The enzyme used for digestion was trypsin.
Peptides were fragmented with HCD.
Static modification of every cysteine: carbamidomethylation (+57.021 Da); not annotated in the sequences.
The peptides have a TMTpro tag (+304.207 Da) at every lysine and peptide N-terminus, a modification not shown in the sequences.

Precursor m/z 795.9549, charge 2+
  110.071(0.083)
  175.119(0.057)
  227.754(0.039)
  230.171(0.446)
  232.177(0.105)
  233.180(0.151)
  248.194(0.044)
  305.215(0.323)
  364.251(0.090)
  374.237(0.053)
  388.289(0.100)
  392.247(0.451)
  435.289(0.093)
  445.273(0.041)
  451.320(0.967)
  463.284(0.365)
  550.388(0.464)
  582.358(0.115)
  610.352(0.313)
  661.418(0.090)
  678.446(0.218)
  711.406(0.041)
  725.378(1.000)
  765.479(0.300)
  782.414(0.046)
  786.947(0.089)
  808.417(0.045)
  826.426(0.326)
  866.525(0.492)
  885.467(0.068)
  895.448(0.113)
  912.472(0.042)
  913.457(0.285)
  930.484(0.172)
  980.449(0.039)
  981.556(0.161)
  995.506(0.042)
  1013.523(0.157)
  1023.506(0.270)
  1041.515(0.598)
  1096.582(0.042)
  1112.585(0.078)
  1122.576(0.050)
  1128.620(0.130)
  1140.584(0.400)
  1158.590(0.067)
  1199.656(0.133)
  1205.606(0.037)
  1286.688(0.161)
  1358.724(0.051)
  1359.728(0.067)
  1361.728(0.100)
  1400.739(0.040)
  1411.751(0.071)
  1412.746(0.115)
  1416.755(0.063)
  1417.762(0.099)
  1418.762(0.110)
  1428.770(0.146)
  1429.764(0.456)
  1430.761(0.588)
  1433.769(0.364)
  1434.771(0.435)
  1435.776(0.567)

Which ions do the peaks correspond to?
{"451.320": "y1", "550.388": "y2", "678.446": "y3", "765.479": "y4", "866.525": "y5", "981.556": "y6", "1128.620": "y7", "1199.656": "y8", "392.247": "b1", "463.284": "b2", "610.352": "b3", "725.378": "b4", "826.426": "b5", "913.457": "b6", "1041.515": "b7", "1140.584": "b8", "661.418": "y3-NH3", "374.237": "y4-H2O 2+", "445.273": "b2-H2O", "808.417": "b5-H2O", "895.448": "b6-H2O", "1023.506": "b7-H2O", "1122.576": "b8-H2O", "364.251": "a1", "435.289": "a2", "582.358": "a3", "885.467": "a6", "1013.523": "a7", "1112.585": "a8", "786.947": "precursor-H2O 2+", "305.215": "cleaved tag"}

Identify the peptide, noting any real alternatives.
SAFDTSQVK
Confidence: 0.99

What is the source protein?
Spectrin alpha chain, non-erythrocytic 1 (SPTAN1, Q13813), residues 1728 to 1736.

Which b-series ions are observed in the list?
b1, b2, b3, b4, b5, b6, b7 and b8.

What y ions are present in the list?
y1, y2, y3, y4, y5, y6, y7 and y8.